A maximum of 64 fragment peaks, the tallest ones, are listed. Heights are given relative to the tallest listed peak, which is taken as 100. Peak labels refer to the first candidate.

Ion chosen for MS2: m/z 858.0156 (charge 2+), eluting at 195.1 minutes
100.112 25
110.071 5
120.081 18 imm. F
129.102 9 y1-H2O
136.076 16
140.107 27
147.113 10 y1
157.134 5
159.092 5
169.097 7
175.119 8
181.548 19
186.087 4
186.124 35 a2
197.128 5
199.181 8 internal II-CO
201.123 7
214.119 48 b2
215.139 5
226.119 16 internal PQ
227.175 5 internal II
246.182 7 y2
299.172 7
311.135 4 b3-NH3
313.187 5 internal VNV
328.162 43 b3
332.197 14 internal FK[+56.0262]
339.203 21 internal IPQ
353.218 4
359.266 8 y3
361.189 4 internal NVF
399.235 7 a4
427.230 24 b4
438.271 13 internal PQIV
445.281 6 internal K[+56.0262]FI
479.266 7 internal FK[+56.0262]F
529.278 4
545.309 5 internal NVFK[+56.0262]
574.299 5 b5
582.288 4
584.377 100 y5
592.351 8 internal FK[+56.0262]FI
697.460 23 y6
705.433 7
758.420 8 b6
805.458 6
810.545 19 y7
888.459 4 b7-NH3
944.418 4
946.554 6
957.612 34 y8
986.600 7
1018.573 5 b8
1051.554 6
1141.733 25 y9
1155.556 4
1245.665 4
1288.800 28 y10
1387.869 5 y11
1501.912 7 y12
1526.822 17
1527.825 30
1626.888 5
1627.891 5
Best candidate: NVNVFK[+56.0262]FIIPQIVK
ID confidence: fairly high, 90%
Molecular formula: C84H135N19O19 | Mass error: -0.9 ppm | Share of listed intensity explained: 69% | Backbone bonds with an ion: 11 of 13 | Observed mass: 1714.017 Da

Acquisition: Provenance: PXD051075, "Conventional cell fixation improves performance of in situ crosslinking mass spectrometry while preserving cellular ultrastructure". Species in the dataset: Escherichia coli and Homo sapiens. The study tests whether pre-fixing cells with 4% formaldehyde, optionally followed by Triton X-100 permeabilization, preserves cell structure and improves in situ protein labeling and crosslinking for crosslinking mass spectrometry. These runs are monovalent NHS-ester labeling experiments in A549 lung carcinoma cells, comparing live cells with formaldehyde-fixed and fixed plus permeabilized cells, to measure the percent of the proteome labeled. Sample details: strain: A549; material: cells; treatment: no fixation; dose: 1 mM labeling reagent; time: 30 min labeling; medium: Ham's F-12K with 10% FBS. The proteins underwent trypsin digestion. Instrument: Orbitrap Eclipse, HCD.